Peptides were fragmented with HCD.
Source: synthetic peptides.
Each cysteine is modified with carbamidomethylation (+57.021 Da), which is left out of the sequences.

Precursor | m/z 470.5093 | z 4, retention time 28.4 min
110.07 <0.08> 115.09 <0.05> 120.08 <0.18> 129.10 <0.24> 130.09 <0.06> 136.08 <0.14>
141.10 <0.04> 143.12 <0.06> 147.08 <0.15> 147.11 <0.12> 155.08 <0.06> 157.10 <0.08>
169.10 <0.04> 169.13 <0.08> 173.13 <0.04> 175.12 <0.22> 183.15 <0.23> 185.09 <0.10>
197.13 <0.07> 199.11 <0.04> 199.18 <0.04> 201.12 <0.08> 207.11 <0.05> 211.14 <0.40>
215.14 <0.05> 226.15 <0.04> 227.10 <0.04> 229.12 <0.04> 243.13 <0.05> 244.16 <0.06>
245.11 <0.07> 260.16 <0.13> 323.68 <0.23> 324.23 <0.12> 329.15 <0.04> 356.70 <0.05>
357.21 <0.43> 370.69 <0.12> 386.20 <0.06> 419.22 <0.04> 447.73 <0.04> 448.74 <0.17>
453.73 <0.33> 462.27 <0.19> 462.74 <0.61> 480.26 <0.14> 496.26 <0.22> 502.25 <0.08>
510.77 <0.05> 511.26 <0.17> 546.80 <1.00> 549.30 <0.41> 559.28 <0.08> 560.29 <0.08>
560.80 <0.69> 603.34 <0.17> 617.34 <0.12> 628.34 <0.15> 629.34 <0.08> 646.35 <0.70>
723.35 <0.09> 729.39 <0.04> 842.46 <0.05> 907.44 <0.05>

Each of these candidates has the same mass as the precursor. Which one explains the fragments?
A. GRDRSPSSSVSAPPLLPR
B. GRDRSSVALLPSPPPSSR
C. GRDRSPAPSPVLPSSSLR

C

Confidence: very strong
Annotated peaks: 646.35 y6; 560.80 b11++; 462.74 b9++; 549.30 y5; 211.14 int(LP); 453.73 b9-H2O++; 183.15 int(LP-CO); 323.68 y6++; 175.12 y1; 462.27 y4; 511.26 b10++; 628.34 y6-H2O; 617.34 b12++; 370.69 b7++; 185.09 int(SP); 723.35 b7-NH3; 502.25 b10-H2O++; 169.13 int(PV-CO); 201.12 int(SL); 157.10 int(SP-CO); 197.13 int(PV); 907.44 b9-NH3; 243.13 b4++; 329.15 b3; 419.22 b8++; 173.13 int(SL-CO); 169.10 int(PA); 141.10 int(PA-CO)